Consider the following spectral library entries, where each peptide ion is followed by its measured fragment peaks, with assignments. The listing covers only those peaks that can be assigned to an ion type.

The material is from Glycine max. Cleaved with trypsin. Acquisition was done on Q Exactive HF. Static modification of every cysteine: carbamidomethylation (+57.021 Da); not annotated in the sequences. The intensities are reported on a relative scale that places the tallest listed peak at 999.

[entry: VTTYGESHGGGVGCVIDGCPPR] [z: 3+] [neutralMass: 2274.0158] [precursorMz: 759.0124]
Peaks
peak 173.129 I=254 a2
peak 175.119 I=150 y1
peak 183.112 I=175 b2-H2O
peak 195.088 I=26 internal-HG
peak 201.123 I=187 b2
peak 218.059 I=78 internal-GC
peak 229.118 I=28 internal-ID
peak 255.144 I=25 y2-NH3
peak 272.171 I=36 y2
peak 284.160 I=233 b3-H2O
peak 317.127 I=32 internal-VGC
peak 351.214 I=22 y3-H2O
peak 352.198 I=275 y3-NH3
peak 369.223 I=397 y3
peak 411.163 I=23 internal-GESH
peak 529.259 I=64 y4
peak 586.276 I=999 y5
peak 701.302 I=839 y6
peak 814.386 I=752 y7
peak 913.452 I=225 y8
peak 989.434 I=28 b10
peak 1037.966 I=26 y20^2
peak 1046.454 I=94 b11
peak 1073.483 I=30 y9
peak 1130.506 I=195 y10
peak 1145.530 I=32 b12
peak 1202.540 I=57 b13
peak 1286.615 I=31 y12
peak 1334.582 I=56 a14
peak 1343.622 I=76 y13
peak 1362.573 I=110 b14
peak 1400.649 I=172 y14
//
How sure: high, 99%

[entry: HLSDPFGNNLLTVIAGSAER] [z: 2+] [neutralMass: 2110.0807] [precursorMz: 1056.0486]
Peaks
peak 175.118 I=142 y1
peak 223.155 I=636 a2
peak 245.128 I=27 internal-PF
peak 251.150 I=999 b2
peak 320.168 I=31 b3-H2O
peak 338.181 I=122 b3
peak 375.203 I=38 y3
peak 435.199 I=126 b4-H2O
peak 453.208 I=675 b4
peak 519.252 I=137 y5
peak 590.286 I=237 y6
peak 703.371 I=195 y7
peak 802.441 I=99 y8
peak 903.488 I=185 y9
peak 1016.571 I=178 y10
peak 1129.653 I=48 y11
peak 1243.701 I=57 y12
peak 1357.728 I=59 y13
peak 1414.757 I=133 y14
peak 1658.888 I=834 y16
peak 1773.914 I=134 y17
peak 1860.931 I=344 y18
//
How sure: high, 99%

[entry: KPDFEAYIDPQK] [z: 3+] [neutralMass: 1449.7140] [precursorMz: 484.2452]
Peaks
peak 101.071 I=45 immonium Q
peak 102.055 I=84 immonium E
peak 120.081 I=73 immonium F
peak 129.102 I=142 y1-H2O
peak 130.086 I=48 y1-NH3
peak 136.076 I=999 immonium Y
peak 147.113 I=83 y1
peak 185.091 I=29 internal-PD-CO
peak 198.123 I=36 internal-PQ-CO
peak 201.123 I=57 internal-ID-CO
peak 207.113 I=50 internal-AY-CO
peak 213.087 I=91 internal-PD
peak 226.118 I=291 internal-PQ
peak 226.153 I=71 b2
peak 229.118 I=38 internal-ID
peak 235.107 I=40 internal-AY
peak 244.129 I=33 y4^2
peak 257.160 I=58 y2-H2O
peak 258.144 I=108 y2-NH3
peak 263.102 I=20 internal-DF
peak 275.171 I=60 y2
peak 323.171 I=56 b3-H2O
peak 341.144 I=18 internal-DPQ
peak 341.182 I=35 b3
peak 348.155 I=17 internal-FEA
peak 354.212 I=30 y3-H2O
peak 355.196 I=24 y3-NH3
peak 360.154 I=61 internal-PDF
peak 372.224 I=754 y3
peak 469.240 I=31 y4-H2O
peak 487.251 I=191 y4
peak 489.196 I=55 internal-PDFE
peak 560.233 I=49 internal-PDFEA
peak 599.280 I=26 b5-H2O
peak 600.338 I=135 y5
peak 617.292 I=137 b5
peak 660.334 I=35 a6
peak 670.320 I=50 b6-H2O
peak 688.329 I=288 b6
peak 763.399 I=59 y6
peak 851.393 I=120 b7
//
How sure: high, 99%

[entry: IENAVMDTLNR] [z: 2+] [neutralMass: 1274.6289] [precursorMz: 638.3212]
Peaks
peak 88.040 I=59 immonium D
peak 102.056 I=136 immonium E
peak 104.053 I=203 immonium M
peak 143.118 I=114 internal-AV-CO
peak 158.092 I=172 y1-NH3
peak 171.112 I=60 internal-AV
peak 175.119 I=492 y1
peak 186.088 I=240 internal-NA
peak 215.139 I=739 a2
peak 243.133 I=679 b2
peak 272.134 I=100 y2-NH3
peak 285.156 I=134 internal-NAV
peak 297.119 I=55 internal-ENA-H2O
peak 315.130 I=168 internal-ENA
peak 357.177 I=301 b3
peak 400.217 I=59 a4
peak 428.213 I=191 b4
peak 503.293 I=666 y4
peak 618.318 I=340 y5
peak 749.360 I=999 y6
peak 848.429 I=509 y7
peak 919.468 I=340 y8
peak 1016.475 I=61 y9-NH3
peak 1033.507 I=522 y9
//
How sure: high, 99%